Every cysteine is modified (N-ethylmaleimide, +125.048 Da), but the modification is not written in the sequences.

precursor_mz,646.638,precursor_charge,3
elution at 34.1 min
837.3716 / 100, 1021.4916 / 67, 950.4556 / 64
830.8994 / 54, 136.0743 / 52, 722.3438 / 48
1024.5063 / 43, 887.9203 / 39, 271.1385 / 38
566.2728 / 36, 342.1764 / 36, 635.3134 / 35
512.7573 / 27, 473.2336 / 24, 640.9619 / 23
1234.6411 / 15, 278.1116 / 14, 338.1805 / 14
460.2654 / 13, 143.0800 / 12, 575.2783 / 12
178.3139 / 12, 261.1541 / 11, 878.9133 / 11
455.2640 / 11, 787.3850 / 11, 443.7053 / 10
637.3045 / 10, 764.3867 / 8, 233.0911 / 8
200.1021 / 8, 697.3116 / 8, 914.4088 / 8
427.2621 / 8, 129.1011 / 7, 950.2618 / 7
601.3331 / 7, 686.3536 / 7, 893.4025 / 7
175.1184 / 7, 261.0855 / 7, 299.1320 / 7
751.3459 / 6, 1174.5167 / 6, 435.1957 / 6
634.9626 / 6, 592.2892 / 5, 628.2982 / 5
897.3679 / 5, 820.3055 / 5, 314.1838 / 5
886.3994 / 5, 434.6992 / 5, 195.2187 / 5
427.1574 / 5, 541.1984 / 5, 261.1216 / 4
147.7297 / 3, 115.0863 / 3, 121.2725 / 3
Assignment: YNSSDHPIPYYKPDGGK (0.99)
Modifications: none
Share of listed intensity explained: 37%
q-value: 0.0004
Neutral mass: 1936.892 Da
Residues the ladder does not order: S4-D5, P7-I8, P9-Y10, P13-D14, G15-K17
Matched peaks: y1-H2O+ at 129.1011, immonium Y at 136.0743, b2-NH3+ at 261.0855, y3+ at 261.1541, b2+ at 278.1116, int. SSDH at 427.1574, y5+ at 473.2336, y9++ at 512.7573, y6+ at 601.3331, prec-NH3+++ at 640.9619, y12++ at 686.3536, y7+ at 764.3867, y14++ at 787.3850, y15++ at 830.8994, y16-H2O++ at 878.9133, y16++ at 887.9203, b8-NH3+ at 897.3679, y9+ at 1024.5063, b10+ at 1174.5167, y11+ at 1234.6411

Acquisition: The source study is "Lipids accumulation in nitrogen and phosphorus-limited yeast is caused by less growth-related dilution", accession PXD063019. Species in the dataset: Yarrowia lipolytica and Rhodotorula toruloides. The sample: strain: IFO0880; material: cells; method: label-free data-dependent acquisition, Orbitrap Fusion Lumos. Peptides were produced with trypsin as the protease. Which fragmentation method? HCD.